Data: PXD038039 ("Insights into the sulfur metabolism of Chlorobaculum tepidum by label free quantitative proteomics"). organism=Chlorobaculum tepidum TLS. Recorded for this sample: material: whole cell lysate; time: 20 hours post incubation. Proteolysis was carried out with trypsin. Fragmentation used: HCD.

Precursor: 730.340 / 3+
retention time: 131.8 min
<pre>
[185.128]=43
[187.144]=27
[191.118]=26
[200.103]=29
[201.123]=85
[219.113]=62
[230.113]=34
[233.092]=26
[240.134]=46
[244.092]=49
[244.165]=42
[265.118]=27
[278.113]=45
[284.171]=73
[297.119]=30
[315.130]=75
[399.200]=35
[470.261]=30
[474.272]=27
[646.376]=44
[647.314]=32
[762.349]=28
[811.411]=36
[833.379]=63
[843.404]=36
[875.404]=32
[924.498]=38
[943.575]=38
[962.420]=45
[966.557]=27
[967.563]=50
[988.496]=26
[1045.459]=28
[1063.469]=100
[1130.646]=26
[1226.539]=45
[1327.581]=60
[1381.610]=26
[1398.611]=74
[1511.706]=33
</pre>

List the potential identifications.
SLYNEALATYTEADTFDHK - 99%

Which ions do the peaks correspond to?
1063.469 = y(9)+ | 201.123 = b(2)+ | 315.130 = NEA internal | 1398.611 = y(12)+ | 284.171 = y(2)+ | 833.379 = y(7)+ | 1327.581 = y(11)+ | 244.092 = NE internal | 278.113 = YN internal | 962.420 = y(8)+ | 1226.539 = y(10)+ | 185.128 = AL internal | 399.200 = y(3)+ | 1511.706 = y(13)+ | 647.314 = y(5)+ | 297.119 = NEA-H2O internal | 200.103 = y(3)++ | 762.349 = y(6)+ | 1045.459 = y(9)-H2O+ | 265.118 = TY internal